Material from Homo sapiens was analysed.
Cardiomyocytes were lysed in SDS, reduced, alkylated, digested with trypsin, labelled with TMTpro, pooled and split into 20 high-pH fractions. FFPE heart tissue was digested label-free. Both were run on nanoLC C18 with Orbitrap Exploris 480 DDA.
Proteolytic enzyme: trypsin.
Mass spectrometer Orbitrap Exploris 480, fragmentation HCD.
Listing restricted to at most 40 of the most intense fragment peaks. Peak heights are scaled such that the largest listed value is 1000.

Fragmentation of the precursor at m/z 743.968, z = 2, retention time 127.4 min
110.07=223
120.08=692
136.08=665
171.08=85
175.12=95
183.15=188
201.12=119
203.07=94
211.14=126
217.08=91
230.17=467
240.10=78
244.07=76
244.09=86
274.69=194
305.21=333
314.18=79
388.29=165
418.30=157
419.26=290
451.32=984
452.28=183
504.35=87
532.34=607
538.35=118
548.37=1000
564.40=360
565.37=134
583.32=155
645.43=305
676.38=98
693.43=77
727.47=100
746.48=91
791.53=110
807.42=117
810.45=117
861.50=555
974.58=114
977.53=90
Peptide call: [+304.2071]-FMINLLK[+304.2071], probability 99%
Mods: a TMTpro tag on the N-terminus and a TMTpro tag on K7
Molecular formula: C58[13C]14H121N11[15N]4O15S
Intensity explained: 30%
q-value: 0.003
Source protein: Protein VAC14 homolog (VAC14, Q08AM6)
Location: 530-536
Taxon: Homo sapiens
Measured neutral mass: 1485.921 Da
Assigned peaks: imm. F 120.08, cleaved tag 305.21, y(1) 451.32, b(1) 452.28, y(2) 564.40, b(2) 583.32, y(4) 791.53, b(4) 810.45
Likely interfering peptide: [+304.2071]-NLITDIC[+57.0215]TEQC[+57.0215]TLSDQLLPK[+304.2071], 4+, precursor 743.40. Ions: b(2) 532.34, y(2) 548.37, b(3) 645.43, b(4) 746.48, b(5) 861.50, b(6) 974.58